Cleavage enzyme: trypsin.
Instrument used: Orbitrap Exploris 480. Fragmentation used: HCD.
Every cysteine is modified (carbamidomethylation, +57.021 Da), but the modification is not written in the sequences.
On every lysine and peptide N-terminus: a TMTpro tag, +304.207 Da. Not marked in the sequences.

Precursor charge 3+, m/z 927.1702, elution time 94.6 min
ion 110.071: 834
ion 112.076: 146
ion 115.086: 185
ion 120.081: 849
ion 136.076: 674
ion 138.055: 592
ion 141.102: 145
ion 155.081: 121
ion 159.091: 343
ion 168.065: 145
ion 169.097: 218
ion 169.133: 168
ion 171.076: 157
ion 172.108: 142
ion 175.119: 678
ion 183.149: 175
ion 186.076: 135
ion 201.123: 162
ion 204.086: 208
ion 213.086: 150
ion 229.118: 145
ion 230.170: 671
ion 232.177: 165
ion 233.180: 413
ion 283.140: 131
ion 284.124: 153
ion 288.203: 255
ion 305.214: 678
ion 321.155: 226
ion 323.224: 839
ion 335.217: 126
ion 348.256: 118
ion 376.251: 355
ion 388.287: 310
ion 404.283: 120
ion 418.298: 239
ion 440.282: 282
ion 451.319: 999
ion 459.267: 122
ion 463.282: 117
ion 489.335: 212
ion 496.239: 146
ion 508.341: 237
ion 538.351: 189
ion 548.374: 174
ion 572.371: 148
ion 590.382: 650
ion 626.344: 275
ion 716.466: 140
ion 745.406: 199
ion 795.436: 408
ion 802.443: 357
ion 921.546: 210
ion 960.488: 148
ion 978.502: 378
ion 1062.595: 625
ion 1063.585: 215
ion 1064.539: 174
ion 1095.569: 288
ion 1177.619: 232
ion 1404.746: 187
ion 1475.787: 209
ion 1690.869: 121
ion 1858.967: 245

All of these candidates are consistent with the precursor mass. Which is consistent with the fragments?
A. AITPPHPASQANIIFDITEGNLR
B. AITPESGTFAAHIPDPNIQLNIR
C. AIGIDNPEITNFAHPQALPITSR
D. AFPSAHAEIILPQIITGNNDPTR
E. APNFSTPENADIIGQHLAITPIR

A.

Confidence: 0.99
Assignments:
110.071 → Imm-H
120.081 → Imm-F
175.119 → y(1)
288.203 → y(2)
305.214 → whole tag
348.256 → a(1)
376.251 → b(1)
459.267 → y(4)
489.335 → b(2)
572.371 → b(3)-H2O
590.382 → b(3)
745.406 → b(12) 2+
802.443 → y(7)
921.546 → b(6)
1064.539 → y(9)
1095.569 → y(20) 2+
1177.619 → y(10)
1404.746 → y(12)
1475.787 → y(13)
1690.869 → y(15)
1858.967 → y(17)